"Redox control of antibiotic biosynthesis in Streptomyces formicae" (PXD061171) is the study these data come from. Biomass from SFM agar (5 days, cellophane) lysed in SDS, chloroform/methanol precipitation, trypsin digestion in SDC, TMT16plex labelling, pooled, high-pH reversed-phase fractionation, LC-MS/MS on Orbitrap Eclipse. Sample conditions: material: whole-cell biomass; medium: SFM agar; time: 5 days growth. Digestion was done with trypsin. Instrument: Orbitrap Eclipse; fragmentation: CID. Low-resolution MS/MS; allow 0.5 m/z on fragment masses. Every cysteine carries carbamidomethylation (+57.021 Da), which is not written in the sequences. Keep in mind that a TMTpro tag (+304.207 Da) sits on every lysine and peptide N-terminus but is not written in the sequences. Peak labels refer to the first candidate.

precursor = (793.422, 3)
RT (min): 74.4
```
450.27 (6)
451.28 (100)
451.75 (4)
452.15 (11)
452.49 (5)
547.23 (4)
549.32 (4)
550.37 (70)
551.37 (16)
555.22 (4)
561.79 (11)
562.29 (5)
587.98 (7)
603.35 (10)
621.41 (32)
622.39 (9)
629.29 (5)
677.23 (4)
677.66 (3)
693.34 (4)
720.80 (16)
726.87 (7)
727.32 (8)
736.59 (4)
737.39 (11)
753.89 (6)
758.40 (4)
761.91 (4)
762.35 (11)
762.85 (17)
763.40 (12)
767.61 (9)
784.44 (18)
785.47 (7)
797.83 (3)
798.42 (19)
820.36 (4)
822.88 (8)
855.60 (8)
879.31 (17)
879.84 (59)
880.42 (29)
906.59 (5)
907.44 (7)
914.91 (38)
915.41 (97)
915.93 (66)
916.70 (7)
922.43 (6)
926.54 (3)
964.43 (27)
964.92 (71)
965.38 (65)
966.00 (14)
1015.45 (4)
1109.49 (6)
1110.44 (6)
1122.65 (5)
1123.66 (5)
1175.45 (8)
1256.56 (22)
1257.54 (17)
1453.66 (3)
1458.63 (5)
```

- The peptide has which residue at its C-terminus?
  K, lysine.

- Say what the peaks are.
  y1 (451.28), y2 (550.37), y3 (621.41), y4 (784.44), y5 (855.60), y6 (926.54), y8 (1122.65), y8++ (561.79), y11++ (736.59), y17++ (965.38), b6 (763.40), b7 (820.36), b8 (907.44), b10 (1109.49), b10++ (555.22), b11 (1256.56), b12++ (677.23), b13++ (726.87), b14++ (762.85), b15++ (797.83), b16++ (879.84), b17++ (915.41), b18++ (964.92), y3-H2O (603.35), a4 (549.32), y2 isotope (551.37), y3 isotope (622.39), y4 isotope (785.47), b11 isotope (1257.54)

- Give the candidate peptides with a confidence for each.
  SGGADAGSSDFPVAAYAVK
Estimated confidence: firm, 99%